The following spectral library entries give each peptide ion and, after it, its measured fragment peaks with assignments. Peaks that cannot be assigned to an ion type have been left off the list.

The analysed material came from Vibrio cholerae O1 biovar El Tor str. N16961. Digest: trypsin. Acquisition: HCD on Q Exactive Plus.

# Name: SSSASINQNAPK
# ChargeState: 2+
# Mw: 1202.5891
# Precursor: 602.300
Product m/z;I(rel);label
129.102;132;y_1-H2O
131.081;175;int. SA-CO
147.076;320;a_2
147.112;61;y_1
157.060;134;b_2-H2O
159.076;166;int. SA
173.128;72;int. SI-CO
175.070;245;b_2
201.123;50;int. SI
226.154;128;y_2-H2O
228.097;127;int. SSA-H2O
228.133;237;int. IN
243.109;122;int. NQ
244.091;509;b_3-H2O
244.164;516;y_2
246.107;119;int. SSA
262.102;69;b_3
314.143;35;int. QNA
315.129;195;b_4-H2O
315.203;161;y_3
402.161;73;b_5-H2O
412.218;42;y_4-NH3
420.174;45;b_5
428.189;121;int. NQNA
429.246;194;y_4
506.264;121;y_10-H2O^2+
540.278;50;y_5-NH3
557.302;127;y_5
654.320;159;y_6-NH3
671.342;843;y_6
784.426;527;y_7
854.443;156;y_8-NH3
871.460;999;y_8
942.494;339;y_9
1029.534;254;y_10
Estimated probability: 0.99